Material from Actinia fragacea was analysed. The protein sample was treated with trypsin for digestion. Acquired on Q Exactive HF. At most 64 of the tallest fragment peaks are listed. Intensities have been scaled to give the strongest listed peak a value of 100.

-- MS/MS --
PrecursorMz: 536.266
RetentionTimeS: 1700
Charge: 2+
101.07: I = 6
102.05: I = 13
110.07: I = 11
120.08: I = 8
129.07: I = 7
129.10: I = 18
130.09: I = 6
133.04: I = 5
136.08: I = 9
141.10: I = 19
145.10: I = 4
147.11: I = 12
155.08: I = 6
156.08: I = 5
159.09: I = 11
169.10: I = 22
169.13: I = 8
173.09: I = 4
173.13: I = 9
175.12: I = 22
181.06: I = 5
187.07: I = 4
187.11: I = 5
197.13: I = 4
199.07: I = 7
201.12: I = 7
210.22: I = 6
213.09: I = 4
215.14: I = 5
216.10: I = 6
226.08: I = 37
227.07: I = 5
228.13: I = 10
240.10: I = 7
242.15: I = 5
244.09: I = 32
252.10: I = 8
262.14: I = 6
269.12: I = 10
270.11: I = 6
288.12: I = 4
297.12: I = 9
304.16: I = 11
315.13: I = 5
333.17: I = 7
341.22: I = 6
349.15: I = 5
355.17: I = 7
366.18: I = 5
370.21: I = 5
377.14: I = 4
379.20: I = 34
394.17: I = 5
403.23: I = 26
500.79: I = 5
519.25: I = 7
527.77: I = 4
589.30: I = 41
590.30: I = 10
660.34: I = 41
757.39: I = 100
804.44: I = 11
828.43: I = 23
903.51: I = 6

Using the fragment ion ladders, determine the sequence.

Precursor: m/z 536.266; charge: 2+; neutral mass: 1070.517 Da.

We read the y series from the C-terminus, starting from water plus a proton (19.018):
y1 175.12: +156.10 = R
y2 304.16: +129.04 = E
y3 403.23: +99.07 = V
y4 589.30: +186.07 = W
y5 660.34: +71.04 = A
y6 757.39: +97.05 = P
y7 828.43: +71.04 = A
MH+ exceeds the last y ion by 243.09, corresponding to a gap that could be D + Q, or E + N, or G + W

b series, N-terminal residue first, counted from a proton (1.007):
b2 244.09: +243.08 = a gap that could be D + Q, or E + N, or G + W
b3 315.13: +71.04 = A

From these steps alone: (243.08 Da)APAWVER.

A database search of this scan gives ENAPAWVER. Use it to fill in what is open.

243.08 Da is EN, whose residues add up to 243.086.
Whole peptide: calculated 1070.515 Da, measured 1070.517.

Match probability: 99%
Matched peaks:
102.05	a1+
141.10	internal AP-CO
159.09	Imm-W
169.10	internal AP
175.12	y1+
216.10	a2+
226.08	b2-H2O+
227.07	b2-NH3+
244.09	b2+
297.12	b3-H2O+
304.16	y2+
315.13	b3+
355.17	internal PAW
379.20	y6++
394.17	b4-H2O+
403.23	y3+
589.30	y4+
660.34	y5+
757.39	y6+
828.43	y7+